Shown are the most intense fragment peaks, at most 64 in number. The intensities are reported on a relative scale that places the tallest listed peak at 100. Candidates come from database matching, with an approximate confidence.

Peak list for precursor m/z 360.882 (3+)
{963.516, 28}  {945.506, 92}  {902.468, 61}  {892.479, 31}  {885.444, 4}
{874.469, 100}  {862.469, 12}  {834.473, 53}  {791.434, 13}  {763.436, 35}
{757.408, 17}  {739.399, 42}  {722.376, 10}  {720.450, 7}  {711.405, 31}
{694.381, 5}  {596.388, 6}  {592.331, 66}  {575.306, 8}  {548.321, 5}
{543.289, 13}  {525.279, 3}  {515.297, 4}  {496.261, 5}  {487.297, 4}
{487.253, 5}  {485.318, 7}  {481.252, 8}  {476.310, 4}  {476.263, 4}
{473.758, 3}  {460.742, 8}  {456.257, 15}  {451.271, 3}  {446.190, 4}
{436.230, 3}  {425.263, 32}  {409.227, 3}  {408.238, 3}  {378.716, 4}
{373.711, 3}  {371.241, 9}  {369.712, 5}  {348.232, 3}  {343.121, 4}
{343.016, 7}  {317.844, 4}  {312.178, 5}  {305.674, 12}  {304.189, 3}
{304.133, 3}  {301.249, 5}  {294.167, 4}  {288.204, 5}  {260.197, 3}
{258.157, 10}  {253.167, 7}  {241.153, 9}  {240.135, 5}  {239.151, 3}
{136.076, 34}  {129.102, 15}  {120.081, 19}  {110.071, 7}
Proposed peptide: LRADSLHRL
Estimated probability: 90%
Mods: none
Chemical formula: C46H81N17O13
Monoisotopic mass: 1079.6200 Da
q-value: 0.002
Species: Homo sapiens
Stretches of unproven order: L1-D4, R8-L9
Ions assigned:
110.071	H immonium
253.167	b2-17
288.204	y2
304.189	y5-18^2
408.238	y3-17
425.263	y3
456.257	b4
515.297	a5
525.279	b5-18
543.289	b5

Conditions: organism=Homo sapiens. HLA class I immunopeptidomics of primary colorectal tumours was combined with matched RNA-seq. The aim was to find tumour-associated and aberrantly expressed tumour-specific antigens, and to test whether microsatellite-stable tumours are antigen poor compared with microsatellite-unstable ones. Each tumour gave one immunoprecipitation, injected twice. Conditions of this sample: material: primary tumor tissue (colon); clinical group: colorectal adenocarcinoma; extract: HLA class I peptides (W6/32 immunoprecipitation). Measurement was carried out with no protease digestion. Acquired on Orbitrap Ascend.